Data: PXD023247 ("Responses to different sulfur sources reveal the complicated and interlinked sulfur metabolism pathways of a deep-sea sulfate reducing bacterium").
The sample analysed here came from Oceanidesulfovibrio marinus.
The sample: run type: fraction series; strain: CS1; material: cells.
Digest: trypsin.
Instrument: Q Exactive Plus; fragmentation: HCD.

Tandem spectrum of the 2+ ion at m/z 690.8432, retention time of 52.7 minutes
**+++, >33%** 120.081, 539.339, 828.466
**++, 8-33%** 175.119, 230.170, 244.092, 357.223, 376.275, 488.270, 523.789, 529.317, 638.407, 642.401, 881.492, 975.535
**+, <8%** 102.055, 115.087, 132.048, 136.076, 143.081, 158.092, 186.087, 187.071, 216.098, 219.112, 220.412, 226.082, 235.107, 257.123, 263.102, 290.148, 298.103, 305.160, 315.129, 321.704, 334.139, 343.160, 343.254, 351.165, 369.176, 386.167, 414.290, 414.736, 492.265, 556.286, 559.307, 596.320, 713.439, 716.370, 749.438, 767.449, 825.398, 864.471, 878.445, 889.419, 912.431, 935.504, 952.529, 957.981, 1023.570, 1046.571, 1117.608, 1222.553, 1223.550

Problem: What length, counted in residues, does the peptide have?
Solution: The peptide has 9 residues.

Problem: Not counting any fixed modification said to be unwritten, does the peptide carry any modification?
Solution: Yes (a TMT 6/10/11-plex tag on the N-terminus).

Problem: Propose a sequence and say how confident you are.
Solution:
#1 [TMT6plex]-FDFGESFFR - 98%

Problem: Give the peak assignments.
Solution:
175.119	y1
556.286	y4
889.419	y7
492.265	b2
825.398	b5
912.431	b6
158.092	y1-NH3
305.160	y2-NH3
334.139	int. FGE
102.055	Imm-E
120.081	Imm-F
230.170	cleaved tag